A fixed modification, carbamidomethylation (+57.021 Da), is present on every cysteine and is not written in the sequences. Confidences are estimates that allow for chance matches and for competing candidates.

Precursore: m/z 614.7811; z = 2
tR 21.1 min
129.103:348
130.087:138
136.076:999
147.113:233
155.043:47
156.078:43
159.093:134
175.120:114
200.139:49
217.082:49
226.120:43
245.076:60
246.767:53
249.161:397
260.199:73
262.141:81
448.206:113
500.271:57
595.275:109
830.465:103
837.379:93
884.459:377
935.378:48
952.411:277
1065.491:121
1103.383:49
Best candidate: YLDNQFGEDK
Probability: 0.99
Other candidates: n/a
Chemical formula: C54H77N13O20; Calculated monoisotopic mass: 1227.5408 Da; Mass error: +5.6 ppm; Explained intensity: 73%; Cleavages seen: 7 of 9; Precursor neutral mass: 1227.548 Da; Residues whose order the peaks leave open: N4-Q5, G7-E8
Fragment assignments: y1-H2O 129.103 | y1-NH3 130.087 | Imm-Y 136.076 | y1 147.113 | internal-ED-CO 217.082 | internal-ED 245.076 | a2 249.161 | y2 262.141 | y4 448.206 | y5 595.275 | y7 837.379 | y8-NH3 935.378 | y8 952.411 | y9 1065.491

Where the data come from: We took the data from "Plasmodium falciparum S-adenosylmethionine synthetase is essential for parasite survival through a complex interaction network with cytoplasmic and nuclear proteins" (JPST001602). Sample details: organism: Plasmodium falciparum; strain: NF54; extract: streptavidin pull-down of biotinylated proteins; method: nanoLC-MS/MS Orbitrap Exploris 480 DDA positive mode. The digestion used trypsin. Fragmentation mode: HCD.